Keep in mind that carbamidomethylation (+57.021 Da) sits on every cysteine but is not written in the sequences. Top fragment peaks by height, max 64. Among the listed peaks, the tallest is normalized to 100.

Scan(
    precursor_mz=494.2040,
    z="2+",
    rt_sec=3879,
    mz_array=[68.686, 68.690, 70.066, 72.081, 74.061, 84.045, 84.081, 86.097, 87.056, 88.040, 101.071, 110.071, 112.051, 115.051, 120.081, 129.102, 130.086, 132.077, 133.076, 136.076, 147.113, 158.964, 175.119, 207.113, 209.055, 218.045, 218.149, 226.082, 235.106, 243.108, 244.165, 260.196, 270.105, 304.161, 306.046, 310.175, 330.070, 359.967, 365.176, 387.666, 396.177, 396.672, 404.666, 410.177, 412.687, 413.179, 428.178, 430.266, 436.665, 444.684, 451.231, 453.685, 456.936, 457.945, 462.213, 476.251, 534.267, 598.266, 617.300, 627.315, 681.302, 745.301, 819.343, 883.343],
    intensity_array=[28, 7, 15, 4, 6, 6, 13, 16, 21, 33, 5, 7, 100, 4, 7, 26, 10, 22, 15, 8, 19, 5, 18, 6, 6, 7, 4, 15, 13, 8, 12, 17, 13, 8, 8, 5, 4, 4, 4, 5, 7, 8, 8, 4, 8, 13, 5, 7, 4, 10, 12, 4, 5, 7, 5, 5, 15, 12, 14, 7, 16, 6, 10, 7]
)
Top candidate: NQM[Oxidation]M[Oxidation]FER, 99%
PTMs: oxidation on M3 and oxidation on M4
Calculated monoisotopic mass: 986.3950 Da
Matched intensity: 21%
Bond coverage: 5 of 6
Species: Danio rerio
Observed mass: 986.393 Da
Order not shown by the fragments: N1-Q2
Explained peaks:
ion	m/z
a1	87.056
y1	175.119
y5-CH4SO	681.302
y4-CH4SO	534.267
b2-NH3	226.082
y3	451.231
y4	598.266
y2	304.161
b2	243.108
imm. F	120.081
y5	745.301
imm. E-H2O	84.045
imm. Q	101.071
y6-H2O^2	428.178

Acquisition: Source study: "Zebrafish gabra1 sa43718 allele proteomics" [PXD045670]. Organism: Danio rerio. Conditions of this sample: material: whole brain homogenate. Protease for the digest: trypsin. What were the spectra measured on? Q Exactive.